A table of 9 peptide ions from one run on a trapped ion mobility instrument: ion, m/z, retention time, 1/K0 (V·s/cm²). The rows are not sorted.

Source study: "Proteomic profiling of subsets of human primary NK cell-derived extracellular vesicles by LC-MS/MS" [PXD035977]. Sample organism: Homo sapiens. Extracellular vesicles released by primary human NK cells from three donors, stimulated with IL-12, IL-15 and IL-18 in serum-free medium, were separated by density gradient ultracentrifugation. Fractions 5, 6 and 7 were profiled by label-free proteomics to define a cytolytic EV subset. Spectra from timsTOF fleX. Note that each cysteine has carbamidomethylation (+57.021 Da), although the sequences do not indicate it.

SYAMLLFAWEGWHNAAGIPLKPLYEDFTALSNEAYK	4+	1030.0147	61.8	1.245
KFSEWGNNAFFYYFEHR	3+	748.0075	39.3	0.989
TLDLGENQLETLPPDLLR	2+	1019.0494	47.5	1.209
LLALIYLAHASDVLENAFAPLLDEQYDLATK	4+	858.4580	65.3	1.088
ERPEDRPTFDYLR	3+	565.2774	17.8	0.852
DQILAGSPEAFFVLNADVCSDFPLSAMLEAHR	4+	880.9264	62.4	1.116
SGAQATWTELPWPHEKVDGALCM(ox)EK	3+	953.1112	32.5	1.037
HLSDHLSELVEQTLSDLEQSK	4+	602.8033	53.4	0.906
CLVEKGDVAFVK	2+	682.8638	19.1	1.021